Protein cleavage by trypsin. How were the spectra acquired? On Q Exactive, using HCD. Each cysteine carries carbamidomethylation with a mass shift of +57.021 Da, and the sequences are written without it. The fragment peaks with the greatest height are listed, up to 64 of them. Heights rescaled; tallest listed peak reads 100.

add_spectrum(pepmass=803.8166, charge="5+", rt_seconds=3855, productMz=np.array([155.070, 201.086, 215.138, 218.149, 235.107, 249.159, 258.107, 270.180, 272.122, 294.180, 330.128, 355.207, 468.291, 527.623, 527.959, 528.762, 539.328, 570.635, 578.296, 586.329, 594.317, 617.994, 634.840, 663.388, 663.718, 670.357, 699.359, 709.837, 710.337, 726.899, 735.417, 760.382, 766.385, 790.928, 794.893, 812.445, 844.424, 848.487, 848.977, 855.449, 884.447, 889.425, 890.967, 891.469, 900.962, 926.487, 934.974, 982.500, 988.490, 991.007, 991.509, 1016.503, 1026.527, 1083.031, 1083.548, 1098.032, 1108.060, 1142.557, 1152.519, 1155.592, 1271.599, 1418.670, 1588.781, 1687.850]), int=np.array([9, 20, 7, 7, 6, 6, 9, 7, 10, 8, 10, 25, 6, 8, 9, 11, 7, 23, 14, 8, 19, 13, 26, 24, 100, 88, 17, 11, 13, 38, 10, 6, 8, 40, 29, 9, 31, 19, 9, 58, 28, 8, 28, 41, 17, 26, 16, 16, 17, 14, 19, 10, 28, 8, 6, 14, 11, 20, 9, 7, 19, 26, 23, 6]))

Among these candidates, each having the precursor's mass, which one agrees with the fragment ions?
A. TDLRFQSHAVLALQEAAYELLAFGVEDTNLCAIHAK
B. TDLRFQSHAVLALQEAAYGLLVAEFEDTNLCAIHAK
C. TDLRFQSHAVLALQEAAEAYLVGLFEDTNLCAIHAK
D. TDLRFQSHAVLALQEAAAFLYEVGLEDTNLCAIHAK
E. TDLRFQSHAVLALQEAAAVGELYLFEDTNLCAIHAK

C = TDLRFQSHAVLALQEAAEAYLVGLFEDTNLCAIHAK. Matched b and y ions per candidate: 22 for A, 24 for B, 34 for C, 22 for D and 25 for E.

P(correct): 99%
Marked peaks:
| m/z | ion |
|---|---|
| 201.09 | int(EA) |
| 218.15 | y2 |
| 235.11 | int(AY) |
| 258.11 | int(QE) |
| 270.18 | int(LVG) |
| 272.12 | int(EAA) |
| 355.21 | y3 |
| 468.29 | y4 |
| 527.62 | b14 3+ |
| 527.96 | b14 3+ iso1 |
| 528.76 | b9 2+ |
| 539.33 | y5 |
| 570.64 | b15 3+ |
| 578.30 | b10 2+ |
| 594.32 | b16 3+ |
| 617.99 | b17 3+ |
| 634.84 | b11 2+ |
| 670.36 | b12 2+ |
| 699.36 | y6 |
| 709.84 | y12 2+ |
| 710.34 | y12 2+ iso1 |
| 726.90 | b13 2+ |
| 766.39 | y13 2+ |
| 790.93 | b14 2+ |
| 794.89 | y14 2+ |
| 812.45 | y7 |
| 844.42 | y15 2+ |
| 855.45 | b15 2+ |
| 890.97 | b16 2+ |
| 891.47 | b16 2+ iso1 |
| 900.96 | y16 2+ |
| 926.49 | y8 |
| 982.50 | y17 2+ |
| 991.01 | b18 2+ |
| 991.51 | b18 2+ iso1 |
| 1026.53 | b19 2+ |
| 1108.06 | b20 2+ |
| 1142.56 | y10 |
| 1155.59 | b10 |
| 1271.60 | y11 |
| 1418.67 | y12 |
| 1588.78 | y14 |
| 1687.85 | y15 |